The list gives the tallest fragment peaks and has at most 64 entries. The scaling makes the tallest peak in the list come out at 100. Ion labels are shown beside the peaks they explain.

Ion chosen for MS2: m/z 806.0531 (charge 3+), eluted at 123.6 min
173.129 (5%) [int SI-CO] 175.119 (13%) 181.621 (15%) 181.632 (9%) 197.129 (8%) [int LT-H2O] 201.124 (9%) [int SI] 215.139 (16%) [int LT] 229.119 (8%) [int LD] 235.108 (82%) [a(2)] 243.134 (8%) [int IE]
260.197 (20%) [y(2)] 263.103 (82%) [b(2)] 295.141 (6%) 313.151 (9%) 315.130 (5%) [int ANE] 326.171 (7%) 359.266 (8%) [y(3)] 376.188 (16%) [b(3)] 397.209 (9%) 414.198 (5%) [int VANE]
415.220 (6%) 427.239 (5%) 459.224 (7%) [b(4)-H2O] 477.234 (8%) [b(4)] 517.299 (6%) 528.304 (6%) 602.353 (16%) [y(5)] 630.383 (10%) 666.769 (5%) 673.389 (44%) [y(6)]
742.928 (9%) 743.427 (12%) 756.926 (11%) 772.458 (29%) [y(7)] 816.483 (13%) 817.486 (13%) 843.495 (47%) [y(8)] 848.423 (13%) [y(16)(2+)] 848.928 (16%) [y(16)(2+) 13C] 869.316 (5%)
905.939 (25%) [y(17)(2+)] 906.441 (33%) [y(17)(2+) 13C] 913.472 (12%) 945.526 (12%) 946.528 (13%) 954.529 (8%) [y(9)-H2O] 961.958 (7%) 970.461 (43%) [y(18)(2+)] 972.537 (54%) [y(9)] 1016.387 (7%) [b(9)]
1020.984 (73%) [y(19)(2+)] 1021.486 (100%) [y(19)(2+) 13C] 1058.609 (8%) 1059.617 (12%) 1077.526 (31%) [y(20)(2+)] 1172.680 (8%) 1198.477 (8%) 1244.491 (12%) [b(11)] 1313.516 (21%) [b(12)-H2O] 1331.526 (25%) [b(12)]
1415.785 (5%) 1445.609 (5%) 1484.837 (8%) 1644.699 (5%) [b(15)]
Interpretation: DFLTEDSADLDSIEAVANEVLK and a sodium ion in place of a proton (+21.982 Da), position not fixed by the fragments (90%)
Precursor neutral mass: 2415.137 Da

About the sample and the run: The analysed material came from Cricetulus griseus. The digesting enzyme was trypsin. Instrument: Orbitrap Eclipse (fragmentation by HCD).